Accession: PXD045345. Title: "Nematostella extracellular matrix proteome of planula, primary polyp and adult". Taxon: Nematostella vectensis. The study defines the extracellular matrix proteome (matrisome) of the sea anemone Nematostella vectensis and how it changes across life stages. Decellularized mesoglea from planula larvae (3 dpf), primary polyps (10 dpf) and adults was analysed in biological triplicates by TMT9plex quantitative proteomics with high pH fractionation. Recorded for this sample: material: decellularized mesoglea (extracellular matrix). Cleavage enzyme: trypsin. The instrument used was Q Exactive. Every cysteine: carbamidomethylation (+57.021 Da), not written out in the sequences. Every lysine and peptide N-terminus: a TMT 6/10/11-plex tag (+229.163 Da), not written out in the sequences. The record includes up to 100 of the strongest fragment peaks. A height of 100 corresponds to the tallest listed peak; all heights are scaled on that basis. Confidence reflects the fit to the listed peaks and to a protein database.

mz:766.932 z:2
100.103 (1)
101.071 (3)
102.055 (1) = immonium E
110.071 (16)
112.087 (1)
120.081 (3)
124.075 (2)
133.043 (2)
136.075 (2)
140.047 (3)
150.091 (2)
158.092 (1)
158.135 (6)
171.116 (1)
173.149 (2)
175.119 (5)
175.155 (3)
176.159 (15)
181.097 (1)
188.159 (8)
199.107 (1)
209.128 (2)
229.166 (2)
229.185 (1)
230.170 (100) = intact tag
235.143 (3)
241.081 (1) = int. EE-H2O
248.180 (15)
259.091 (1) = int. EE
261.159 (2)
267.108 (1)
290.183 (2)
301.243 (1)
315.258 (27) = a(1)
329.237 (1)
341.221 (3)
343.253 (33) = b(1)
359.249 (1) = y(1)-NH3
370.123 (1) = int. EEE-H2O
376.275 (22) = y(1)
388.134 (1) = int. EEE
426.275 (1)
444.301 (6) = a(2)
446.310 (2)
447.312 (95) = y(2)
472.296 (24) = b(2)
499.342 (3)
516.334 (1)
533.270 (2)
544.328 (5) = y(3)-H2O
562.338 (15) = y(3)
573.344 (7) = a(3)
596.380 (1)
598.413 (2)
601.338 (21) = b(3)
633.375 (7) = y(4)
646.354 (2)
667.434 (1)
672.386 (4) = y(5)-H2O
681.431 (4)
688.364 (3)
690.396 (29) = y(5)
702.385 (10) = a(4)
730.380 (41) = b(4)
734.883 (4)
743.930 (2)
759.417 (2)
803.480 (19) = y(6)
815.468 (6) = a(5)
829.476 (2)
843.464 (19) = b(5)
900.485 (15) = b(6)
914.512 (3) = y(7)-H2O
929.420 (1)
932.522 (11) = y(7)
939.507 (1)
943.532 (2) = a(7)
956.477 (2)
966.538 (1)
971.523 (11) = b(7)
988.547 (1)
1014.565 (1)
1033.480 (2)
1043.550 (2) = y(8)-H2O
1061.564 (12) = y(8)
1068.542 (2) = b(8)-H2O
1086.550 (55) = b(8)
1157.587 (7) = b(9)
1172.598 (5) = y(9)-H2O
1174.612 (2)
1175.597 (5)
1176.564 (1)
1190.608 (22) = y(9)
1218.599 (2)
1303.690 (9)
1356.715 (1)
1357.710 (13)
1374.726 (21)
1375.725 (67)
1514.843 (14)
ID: IEEELGADAK (99%)
Modified residues: only the fixed ones
Chemical formula: C61[13C]8H115N13[15N]2O23
Calculated mass: 1531.8499 Da
Explained intensity: 69%
Source protein: Enolase (NEMVEDRAFT_v1g229475, A7S5Z0)
Protein positions: 414-423
Protein's organism: Nematostella vectensis
Precursor neutral mass: 1531.849 Da
Order not shown by the fragments: none